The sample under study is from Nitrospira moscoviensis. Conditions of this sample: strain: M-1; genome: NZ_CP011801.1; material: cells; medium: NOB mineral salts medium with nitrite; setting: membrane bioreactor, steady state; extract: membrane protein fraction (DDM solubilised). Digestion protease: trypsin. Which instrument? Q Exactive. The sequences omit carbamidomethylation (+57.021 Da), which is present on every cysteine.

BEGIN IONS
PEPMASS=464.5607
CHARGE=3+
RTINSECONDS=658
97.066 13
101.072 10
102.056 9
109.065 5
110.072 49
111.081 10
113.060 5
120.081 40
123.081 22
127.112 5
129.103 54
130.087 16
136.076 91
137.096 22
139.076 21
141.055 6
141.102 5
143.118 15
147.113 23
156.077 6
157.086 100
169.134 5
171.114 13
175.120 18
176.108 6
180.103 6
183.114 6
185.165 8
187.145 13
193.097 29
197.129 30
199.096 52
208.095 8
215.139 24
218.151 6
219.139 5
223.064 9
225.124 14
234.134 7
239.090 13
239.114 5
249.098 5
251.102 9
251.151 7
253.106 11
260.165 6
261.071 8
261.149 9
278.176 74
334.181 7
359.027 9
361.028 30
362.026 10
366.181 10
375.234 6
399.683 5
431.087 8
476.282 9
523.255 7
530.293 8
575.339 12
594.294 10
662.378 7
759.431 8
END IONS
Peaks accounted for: 147.11 [y1 +K]; 218.15 [y2 +A]; 523.26 [y5 +GTM[Oxidation]]; 594.29 [y6 +A]; 366.18 [y7(2+) +H]; 129.10 [y1-H2O]; 130.09 [y1-NH3]; 530.29 [y6-CH4SO]; 334.18 [y7-CH4SO(2+)]; 225.12 [b2-H2O]; 102.06 [a1]; 215.14 [a2]; 110.07 [immonium H]; 136.08 [immonium Y]
Best hit: ELGYPTHAGTM[Oxidation]AK, probability 90%
Formula: C60H94N16O20S
Monoisotopic mass: 1390.6551 Da
Backbone bonds with an ion: 5 of 12
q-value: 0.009
Protein match: Putative nitrate ABC transporter, nitrate binding protein NrtA (NITMOv2_1271, A0A0K2GA00)
Position in protein: 420-432
Taxon: Nitrospira moscoviensis